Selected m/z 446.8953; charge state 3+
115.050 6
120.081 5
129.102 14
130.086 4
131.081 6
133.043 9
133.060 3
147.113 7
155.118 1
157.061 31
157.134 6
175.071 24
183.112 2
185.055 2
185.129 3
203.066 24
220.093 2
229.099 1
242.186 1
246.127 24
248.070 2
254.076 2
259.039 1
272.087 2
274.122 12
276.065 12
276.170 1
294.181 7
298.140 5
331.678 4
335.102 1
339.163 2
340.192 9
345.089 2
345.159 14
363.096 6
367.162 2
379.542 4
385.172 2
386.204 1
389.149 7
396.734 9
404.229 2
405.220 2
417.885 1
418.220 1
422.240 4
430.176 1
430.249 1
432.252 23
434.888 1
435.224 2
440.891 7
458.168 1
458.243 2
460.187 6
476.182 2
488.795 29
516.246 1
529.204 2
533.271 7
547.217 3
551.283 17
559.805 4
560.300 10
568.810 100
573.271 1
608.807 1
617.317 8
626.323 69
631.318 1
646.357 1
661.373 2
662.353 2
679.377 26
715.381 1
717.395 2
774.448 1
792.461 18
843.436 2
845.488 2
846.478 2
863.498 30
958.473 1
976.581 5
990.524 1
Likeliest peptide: SDC[Carbamidomethyl]LAIKEQFK, very strong, 99%
Mods: carbamidomethylation on C3; Calculated mass: 1337.6649 Da; Neutral mass: 1337.664 Da; Stretches of unproven order: none
Assigned peaks:
y1 147.113
y2 294.181
y3 422.240
y4 551.283
y5 679.377
y5^2 340.192
y6 792.461
y6^2 396.734
y7 863.498
y7^2 432.252
y8 976.581
y8^2 488.795
y9^2 568.810
y9^3 379.542
y10^2 626.323
y10^3 417.885
b2 203.066
b3 363.096
b4 476.182
b5 547.217
y1-H2O 129.102
y1-NH3 130.086
y2-H2O 276.170
y3-H2O 404.229
y4-H2O 533.271
y5-H2O 661.373
y5-NH3 662.353
y5-NH3^2 331.678
y6-H2O 774.448
y7-H2O 845.488
y7-NH3 846.478
y9-H2O^2 559.805
y9-NH3^2 560.300
y10-H2O^2 617.317
b2-H2O 185.055
b3-H2O 345.089
b4-H2O 458.168
b5-H2O 529.204
a2 175.071
a3 335.102
precursor-H2O^3 440.891
LA-CO internal 157.134
LA internal 185.129
IK internal 242.186
C[Carbamidomethyl]L-CO internal 246.127
DC[Carbamidomethyl]-CO internal 248.070
C[Carbamidomethyl]L internal 274.122
DC[Carbamidomethyl] internal 276.065
C[Carbamidomethyl]LA internal 345.159
KEQ internal 386.204
DC[Carbamidomethyl]L internal 389.149
C[Carbamidomethyl]LAI internal 458.243
DC[Carbamidomethyl]LA internal 460.187
imm. F 120.081
imm. C(cam) 133.043
y10^3 M+1 418.220

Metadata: Sample details: run type: standard. MS2 fragmentation method: HCD. The peptides are synthetic standards.